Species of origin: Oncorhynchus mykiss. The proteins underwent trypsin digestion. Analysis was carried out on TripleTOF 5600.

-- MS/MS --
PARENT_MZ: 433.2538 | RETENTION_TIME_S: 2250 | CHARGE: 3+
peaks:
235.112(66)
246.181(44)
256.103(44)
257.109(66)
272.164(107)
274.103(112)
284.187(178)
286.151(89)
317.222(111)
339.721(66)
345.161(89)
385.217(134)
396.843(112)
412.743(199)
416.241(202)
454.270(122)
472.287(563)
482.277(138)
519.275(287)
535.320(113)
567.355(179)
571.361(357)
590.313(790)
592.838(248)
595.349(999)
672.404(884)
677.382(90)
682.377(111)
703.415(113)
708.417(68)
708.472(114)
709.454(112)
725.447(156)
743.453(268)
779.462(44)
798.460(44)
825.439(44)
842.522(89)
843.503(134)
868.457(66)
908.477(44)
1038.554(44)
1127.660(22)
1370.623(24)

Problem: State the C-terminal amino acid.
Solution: K, lysine.

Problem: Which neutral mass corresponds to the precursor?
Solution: (m/z − 1.00728) × 3 = 1296.740 Da.

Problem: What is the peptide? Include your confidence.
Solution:
  LDRPIIASDAVK (almost certain)

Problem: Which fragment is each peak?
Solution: 595.35 is b5 | 590.31 is y6 | 519.28 is y5 | 592.84 is y11^2 | 482.28 is b4 | 385.22 is b3 | 535.32 is y10^2 | 274.10 is internal-ASD | 317.22 is y3 | 246.18 is y2 | 798.46 is y8-H2O

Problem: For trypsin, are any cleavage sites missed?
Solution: Missed sites: 0.

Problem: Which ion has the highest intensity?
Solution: For m/z 595.349, the assignment is b5: the first 5 residues (LDRPI), charge 1+.

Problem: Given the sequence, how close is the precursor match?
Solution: Error in ppm: -0.4 (calculated m/z 433.2540).

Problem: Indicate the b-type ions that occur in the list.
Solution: b3, b4 and b5.